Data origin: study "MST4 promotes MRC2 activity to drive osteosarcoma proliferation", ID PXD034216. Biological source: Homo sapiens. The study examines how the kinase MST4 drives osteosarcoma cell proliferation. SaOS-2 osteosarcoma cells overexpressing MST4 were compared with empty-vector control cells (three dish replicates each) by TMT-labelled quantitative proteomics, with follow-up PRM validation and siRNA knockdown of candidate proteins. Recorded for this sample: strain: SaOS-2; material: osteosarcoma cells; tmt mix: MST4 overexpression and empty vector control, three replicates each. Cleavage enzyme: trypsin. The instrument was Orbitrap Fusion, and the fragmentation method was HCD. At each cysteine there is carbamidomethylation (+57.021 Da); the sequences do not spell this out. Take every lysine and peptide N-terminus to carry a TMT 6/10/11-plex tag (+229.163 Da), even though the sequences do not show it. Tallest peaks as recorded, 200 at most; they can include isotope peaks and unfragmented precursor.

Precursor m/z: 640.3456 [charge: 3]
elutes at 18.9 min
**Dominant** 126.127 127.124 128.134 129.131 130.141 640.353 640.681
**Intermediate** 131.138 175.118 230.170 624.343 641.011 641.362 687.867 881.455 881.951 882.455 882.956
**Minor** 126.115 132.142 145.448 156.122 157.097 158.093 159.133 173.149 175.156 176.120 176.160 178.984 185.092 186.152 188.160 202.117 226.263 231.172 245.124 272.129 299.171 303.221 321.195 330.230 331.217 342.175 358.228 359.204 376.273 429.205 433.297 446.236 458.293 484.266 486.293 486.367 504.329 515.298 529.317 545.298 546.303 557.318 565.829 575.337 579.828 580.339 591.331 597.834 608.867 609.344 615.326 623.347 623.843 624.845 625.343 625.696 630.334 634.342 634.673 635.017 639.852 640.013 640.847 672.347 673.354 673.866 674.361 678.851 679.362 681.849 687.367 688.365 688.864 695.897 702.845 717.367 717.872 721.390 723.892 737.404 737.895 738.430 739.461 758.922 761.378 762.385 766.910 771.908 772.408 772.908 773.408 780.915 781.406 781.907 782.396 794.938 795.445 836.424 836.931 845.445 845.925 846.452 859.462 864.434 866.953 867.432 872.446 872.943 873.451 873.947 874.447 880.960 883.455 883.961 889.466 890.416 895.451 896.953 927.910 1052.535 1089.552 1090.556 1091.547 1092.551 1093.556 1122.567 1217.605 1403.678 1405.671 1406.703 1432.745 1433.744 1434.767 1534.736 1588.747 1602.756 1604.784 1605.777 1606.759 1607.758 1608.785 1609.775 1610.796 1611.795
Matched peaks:
reporter ion: 127.124
reporter ion: 126.127
reporter ion: 130.141
reporter ion: 128.134
reporter ion: 129.131
reporter ion: 131.138
intact tag: 230.170
y9++: 624.343
y1+: 175.118
b8++: 687.867
b4+: 672.347
b8++ 13C: 688.365
y3-NH3+: 342.175
b12++ 13C2: 873.947
b1+: 358.228
y9++ 13C: 624.845
y5+: 545.298
y7+: 761.378
b12++ 13C: 873.451
b9++: 737.404
y12++: 781.406
b12++: 872.943
precursor-NH3+++: 634.673
a1+: 330.230
b2+: 486.293
y4+: 446.236
b10-NH3++: 772.408
b6++: 579.828
b10++: 780.915
y3+: 359.204
b4+ 13C: 673.354
y11++: 717.367
b10-NH3++ 13C: 772.908
y12++ 13C: 781.907
b10-H2O++: 771.908
internal SP: 185.092
b12++ 13C3: 874.447
precursor-H2O+++: 634.342
b8++ 13C2: 688.864
b7++: 623.347
y9++ 13C2: 625.343
y2-NH3+: 245.124
reporter ion: 126.115
y1-NH3+: 158.093
y8+: 890.416
y4-NH3+: 429.205
b10-NH3++ 13C2: 773.408
a2+: 458.293
y11+: 1433.744
b7++ 13C: 623.843
b3+: 557.318
b8-H2O++: 678.851
reporter ion 13C: 132.142
y11++ 13C: 717.872
y7+ 13C: 762.385
intact tag 13C: 231.172
b12-NH3++: 864.434
b5++: 515.298
internal SP-CO: 157.097
b8-NH3++: 679.362
y1+ 13C: 176.120
y5+ 13C: 546.303
y10++: 681.849
y9-H2O++: 615.326
First choice: QQADKESEVSPSR
P(correct): 0.99
Other contenders: none
Modified residues: only the fixed ones; Formula: C74[13C]8H137N21[15N]2O29; Theoretical neutral mass: 1918.0162 Da; Mass error: -0.6 ppm; Matched intensity: 57%; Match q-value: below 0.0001; Protein match: Serologically defined colon cancer antigen 8 (SDCCAG8, Q86SQ7); Taxon: Homo sapiens